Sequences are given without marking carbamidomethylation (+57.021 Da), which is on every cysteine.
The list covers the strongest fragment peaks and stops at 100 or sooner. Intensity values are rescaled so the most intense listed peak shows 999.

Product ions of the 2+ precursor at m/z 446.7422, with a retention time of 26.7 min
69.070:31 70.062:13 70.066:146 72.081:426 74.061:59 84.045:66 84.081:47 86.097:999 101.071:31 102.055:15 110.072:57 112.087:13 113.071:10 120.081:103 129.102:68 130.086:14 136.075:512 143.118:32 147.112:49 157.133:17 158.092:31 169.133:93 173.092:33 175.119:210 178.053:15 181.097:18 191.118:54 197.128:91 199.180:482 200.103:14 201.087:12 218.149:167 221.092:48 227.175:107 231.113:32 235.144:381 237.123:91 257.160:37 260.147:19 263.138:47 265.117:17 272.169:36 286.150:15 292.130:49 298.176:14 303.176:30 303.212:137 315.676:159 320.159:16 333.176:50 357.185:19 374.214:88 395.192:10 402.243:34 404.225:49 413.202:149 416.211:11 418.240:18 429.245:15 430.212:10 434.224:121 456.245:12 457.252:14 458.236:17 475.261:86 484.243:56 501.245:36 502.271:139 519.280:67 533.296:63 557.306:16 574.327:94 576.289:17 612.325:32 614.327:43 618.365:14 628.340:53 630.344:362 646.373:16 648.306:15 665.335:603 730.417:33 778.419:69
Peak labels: 147.112 y1 +K, 218.149 y2 +A, 333.176 y3 +D, 434.224 y4 +T, 533.296 y5 +V, 630.344 y6 +P, 315.676 y6++, 263.138 b2 +VY, 129.102 y1-H2O, 130.086 y1-NH3, 416.211 y4-H2O, 235.144 a2, 298.176 internal PVT, 413.202 internal PVTD, 484.243 internal PVTDA, 70.066 immonium P, 72.081 immonium V, 74.061 immonium T, 84.081 immonium K-NH3, 136.075 immonium Y
Best hit: VYPVTDAK (very strong)
Modified residues: none; Elemental formula: C41H65N9O13; Monoisotopic mass: 891.4702 Da; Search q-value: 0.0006; Taxon: Amycolatopsis mediterranei; Precursor neutral mass: 891.470 Da; Order not shown by the fragments: V1-Y2
Looks chimeric with: IIYQAQR (2+, m/z 446.26): 175.119 y1, 227.175 b2, 303.176 y2, 374.214 y3, 502.271 y4, 665.335 y5, 778.419 y6

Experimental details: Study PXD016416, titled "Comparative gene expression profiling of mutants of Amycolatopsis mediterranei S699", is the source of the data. Source organism: Amycolatopsis mediterranei S699. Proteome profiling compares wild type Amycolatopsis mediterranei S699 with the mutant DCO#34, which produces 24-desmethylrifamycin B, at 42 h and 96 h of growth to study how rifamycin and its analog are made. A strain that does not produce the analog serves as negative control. Peptides were generated by digestion with trypsin. Spectrometer: Q Exactive.